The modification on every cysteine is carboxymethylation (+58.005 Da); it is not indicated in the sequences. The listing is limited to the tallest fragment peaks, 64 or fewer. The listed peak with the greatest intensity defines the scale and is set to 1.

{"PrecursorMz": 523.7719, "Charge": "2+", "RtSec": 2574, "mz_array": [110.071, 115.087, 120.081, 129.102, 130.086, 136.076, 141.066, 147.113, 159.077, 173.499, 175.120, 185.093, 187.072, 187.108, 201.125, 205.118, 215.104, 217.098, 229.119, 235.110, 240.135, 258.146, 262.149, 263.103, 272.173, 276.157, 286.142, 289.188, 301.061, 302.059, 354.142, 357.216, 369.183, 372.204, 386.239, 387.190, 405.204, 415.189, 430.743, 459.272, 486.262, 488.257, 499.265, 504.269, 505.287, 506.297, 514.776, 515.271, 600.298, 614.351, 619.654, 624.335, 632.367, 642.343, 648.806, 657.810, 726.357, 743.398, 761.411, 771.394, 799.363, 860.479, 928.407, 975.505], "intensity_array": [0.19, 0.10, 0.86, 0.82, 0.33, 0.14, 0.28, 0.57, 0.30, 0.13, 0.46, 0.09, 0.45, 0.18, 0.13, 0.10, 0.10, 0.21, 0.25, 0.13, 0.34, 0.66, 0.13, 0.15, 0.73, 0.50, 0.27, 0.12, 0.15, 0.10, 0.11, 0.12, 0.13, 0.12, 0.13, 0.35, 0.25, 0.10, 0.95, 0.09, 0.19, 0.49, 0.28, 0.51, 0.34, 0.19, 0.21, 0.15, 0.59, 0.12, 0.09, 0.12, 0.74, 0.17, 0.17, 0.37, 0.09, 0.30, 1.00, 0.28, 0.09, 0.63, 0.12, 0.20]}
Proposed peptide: ADVEKVEEK
Reliability: 0.99
Competing matches: n/a
Precursor error: +0.1 ppm | Share of listed intensity explained: 61% | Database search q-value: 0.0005 | Source protein: Chromodomain-helicase-DNA-binding protein 4 (CHD4, Q14839) | Position in protein: 1639-1647 | Organism: Homo sapiens | Measured neutral mass: 1045.529 Da
Labelled peaks:
ion	m/z
y(1)-H2O	129.102
y(1)-NH3	130.086
y(1)	147.113
a(2)	159.077
b(2)	187.072
int(DV-CO)	187.108
int(VE-CO)	201.125
int(DV)	215.104
int(VE)	229.119
a(3)	258.146
y(2)	276.157
b(3)	286.142
int(VEK)	357.216
y(6)-H2O 2+	372.204
y(3)-H2O	387.190
y(3)	405.204
b(4)	415.189
y(7) 2+	430.743
y(4)-H2O	486.262
y(8) 2+	488.257
y(4)	504.269
precursor-H2O 2+	514.776
y(5)-H2O	614.351
b(6)-H2O	624.335
y(5)	632.367
b(6)	642.343
y(6)-H2O	743.398
y(6)	761.411
b(7)	771.394
y(7)	860.479
y(8)	975.505

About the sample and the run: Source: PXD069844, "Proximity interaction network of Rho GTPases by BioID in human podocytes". The origin of the sample is Homo sapiens. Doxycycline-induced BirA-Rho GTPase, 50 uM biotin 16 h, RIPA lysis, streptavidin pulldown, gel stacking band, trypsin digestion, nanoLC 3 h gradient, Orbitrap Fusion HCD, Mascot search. Sample conditions: material: immortalized podocytes, streptavidin pulldown; treatment: BioID bait Rac1; genotype: wild type. Digest: trypsin. Spectrometer: Orbitrap Fusion.